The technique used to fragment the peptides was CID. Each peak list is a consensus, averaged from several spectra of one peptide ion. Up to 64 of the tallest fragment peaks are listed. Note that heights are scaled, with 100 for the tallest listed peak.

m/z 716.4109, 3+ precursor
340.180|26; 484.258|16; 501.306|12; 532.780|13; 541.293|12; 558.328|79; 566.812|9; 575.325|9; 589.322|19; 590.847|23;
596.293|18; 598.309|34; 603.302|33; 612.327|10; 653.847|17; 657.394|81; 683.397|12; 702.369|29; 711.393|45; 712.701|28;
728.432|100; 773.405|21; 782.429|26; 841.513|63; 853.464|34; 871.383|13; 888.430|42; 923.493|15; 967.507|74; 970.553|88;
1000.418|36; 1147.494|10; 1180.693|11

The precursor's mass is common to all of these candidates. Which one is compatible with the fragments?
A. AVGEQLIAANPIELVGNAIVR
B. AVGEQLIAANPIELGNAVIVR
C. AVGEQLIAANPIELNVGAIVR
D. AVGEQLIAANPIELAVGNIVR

D, i.e. AVGEQLIAANPIELAVGNIVR. A count of matched b and y ions gives 11 for A, 11 for B, 11 for C and 13 for D.

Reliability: 0.99
Peaks accounted for:
728.432  y7
970.553  y9
657.394  y6
558.328  y5
967.507  b10
841.513  y8
711.393  b7
598.309  b6
853.464  b9
340.180  PIE internal
782.429  b8
590.847  y11 2+
501.306  y4
683.397  a7
1180.693  y11